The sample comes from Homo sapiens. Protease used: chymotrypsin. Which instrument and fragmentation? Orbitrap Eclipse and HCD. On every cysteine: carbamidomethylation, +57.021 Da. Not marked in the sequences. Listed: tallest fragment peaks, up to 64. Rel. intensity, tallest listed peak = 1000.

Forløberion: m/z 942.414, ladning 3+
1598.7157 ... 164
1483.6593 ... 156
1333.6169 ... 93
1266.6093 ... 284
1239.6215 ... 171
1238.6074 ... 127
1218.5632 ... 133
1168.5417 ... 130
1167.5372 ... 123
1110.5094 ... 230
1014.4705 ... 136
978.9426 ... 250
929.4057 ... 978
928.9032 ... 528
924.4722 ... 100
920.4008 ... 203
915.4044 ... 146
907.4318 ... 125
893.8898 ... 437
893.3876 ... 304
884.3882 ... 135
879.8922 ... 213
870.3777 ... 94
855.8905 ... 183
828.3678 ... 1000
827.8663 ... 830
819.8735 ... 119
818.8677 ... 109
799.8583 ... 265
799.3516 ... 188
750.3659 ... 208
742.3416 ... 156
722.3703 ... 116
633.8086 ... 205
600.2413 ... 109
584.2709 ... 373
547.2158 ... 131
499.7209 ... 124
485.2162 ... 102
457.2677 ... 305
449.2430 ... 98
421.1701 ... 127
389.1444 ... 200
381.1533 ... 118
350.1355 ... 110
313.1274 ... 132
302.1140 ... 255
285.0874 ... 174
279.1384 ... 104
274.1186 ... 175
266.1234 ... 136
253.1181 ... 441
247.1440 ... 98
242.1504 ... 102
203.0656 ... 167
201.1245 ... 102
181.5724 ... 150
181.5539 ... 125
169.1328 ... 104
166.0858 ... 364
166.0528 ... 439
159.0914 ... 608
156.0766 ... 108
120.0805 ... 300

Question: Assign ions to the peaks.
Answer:
166.0858	y1 +F
253.1181	y2 +S
870.3777	y8
266.1234	b3 +AGH
381.1533	b4 +D
750.3659	b7 +NRV
1110.5094	b10 +SCL
1167.5372	b11 +G
584.2709	b11++
1266.6093	b12 +V
633.8086	b12++
799.3516	b15++ +TDD
827.8663	b16++ +G
893.3876	b17++ +M
928.9032	b18++ +A
350.1355	y3-H2O
818.8677	b16-H2O++
884.3882	b17-H2O++
920.4008	b18-NH3++
722.3703	a7
1238.6074	a12
201.1245	VT internal
203.0656	DS internal
242.1504	AVA internal
274.1186	SW internal
302.1140	WD internal
389.1444	SWD internal
120.0805	imm. F
159.0914	imm. W
799.8583	b15++ isotope
828.3678	b16++ isotope
893.8898	b17++ isotope
929.4057	b18++ isotope
1168.5417	b11 isotope
1239.6215	a12 isotope

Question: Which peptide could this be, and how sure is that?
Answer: AGHDNRVSCLGVTDDGMAVATGSWDSF
Probability: 99%

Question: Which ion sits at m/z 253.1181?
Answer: The annotation at m/z 253.1181 is y2, which stands for the last 2 residues (SF), charge 1+.

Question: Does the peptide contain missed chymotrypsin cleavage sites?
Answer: 2, C-terminal to L10 and W24.